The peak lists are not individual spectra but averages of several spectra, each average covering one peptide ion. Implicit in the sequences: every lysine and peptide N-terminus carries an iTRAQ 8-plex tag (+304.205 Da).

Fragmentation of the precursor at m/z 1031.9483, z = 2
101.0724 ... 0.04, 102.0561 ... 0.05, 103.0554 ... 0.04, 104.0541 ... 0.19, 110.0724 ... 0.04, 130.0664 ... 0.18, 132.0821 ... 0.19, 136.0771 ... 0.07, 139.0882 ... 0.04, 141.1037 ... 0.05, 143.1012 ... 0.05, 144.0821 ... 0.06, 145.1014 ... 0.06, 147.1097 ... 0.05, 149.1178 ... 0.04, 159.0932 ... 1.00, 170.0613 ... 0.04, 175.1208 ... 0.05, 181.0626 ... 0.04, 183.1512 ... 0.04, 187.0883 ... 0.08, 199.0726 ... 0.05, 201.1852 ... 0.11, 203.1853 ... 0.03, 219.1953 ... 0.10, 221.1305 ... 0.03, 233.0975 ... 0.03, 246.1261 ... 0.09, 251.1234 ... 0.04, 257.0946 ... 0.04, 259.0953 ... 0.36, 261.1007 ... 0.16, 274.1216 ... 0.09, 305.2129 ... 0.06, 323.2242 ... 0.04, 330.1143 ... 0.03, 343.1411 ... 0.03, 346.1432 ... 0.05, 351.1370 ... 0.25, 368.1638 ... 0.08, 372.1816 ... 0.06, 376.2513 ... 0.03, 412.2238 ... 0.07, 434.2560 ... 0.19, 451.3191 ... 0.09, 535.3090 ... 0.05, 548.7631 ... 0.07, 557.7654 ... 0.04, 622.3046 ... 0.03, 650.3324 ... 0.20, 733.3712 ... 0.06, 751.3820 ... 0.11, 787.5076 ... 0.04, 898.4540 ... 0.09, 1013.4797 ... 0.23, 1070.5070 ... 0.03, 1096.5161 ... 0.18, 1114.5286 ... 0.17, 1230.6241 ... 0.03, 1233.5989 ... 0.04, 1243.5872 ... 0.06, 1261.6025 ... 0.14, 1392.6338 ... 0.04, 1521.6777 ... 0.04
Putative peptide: ETDTFDTFMESSWY
Match probability: 0.99
Modifications: only the fixed ones
Calculated mass: 2061.8820 Da
Explained intensity: 53%
Bond coverage: 11 of 13
Organism: Escherichia coli
Fragment matches:
159.0932 imm W
1013.4797 b_6
650.3324 b_3
434.2560 b_1
104.0541 imm M
1096.5161 b_7-H2O
1114.5286 b_7
1261.6025 b_8
751.3820 b_4
246.1261 int SW-CO
274.1216 int SW
898.4540 b_5
368.1638 y_2
136.0771 imm Y
305.2129 tag ion
1243.5872 b_8-H2O
733.3712 b_4-H2O
102.0561 imm E
535.3090 b_2
1392.6338 b_9
1233.5989 a_8
1521.6777 b_10

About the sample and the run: Species of origin: Escherichia coli. Fragmentation method: HCD.